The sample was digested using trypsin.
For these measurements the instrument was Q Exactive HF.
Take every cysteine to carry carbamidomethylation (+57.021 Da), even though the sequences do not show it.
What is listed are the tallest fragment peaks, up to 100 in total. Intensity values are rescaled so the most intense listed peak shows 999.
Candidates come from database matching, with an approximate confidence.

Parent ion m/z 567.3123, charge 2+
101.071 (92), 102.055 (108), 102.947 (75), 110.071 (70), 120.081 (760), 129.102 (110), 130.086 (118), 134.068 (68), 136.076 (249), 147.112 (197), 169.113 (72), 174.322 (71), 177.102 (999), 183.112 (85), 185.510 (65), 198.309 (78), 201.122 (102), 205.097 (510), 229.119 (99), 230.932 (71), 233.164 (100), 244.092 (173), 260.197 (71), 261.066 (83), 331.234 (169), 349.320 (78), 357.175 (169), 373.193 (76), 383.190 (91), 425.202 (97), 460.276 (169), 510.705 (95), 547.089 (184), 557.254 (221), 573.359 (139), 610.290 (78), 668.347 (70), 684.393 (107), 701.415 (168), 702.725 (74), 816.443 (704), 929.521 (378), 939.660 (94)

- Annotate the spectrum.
  177.102 → a2
120.081 → immonium F
816.443 → y7
205.097 → b2
929.521 → y8
147.112 → y1
244.092 → int(DQ)
331.234 → y3
460.276 → y4
357.175 → int(LDQ)
701.415 → y6
573.359 → y5
130.086 → y1-NH3
129.102 → y1-H2O
102.055 → immonium E
684.393 → y6-NH3
201.122 → int(LD-CO)
229.119 → int(LD)
101.071 → immonium Q
260.197 → y2

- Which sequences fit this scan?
  - GFLDQIEALK, 0.99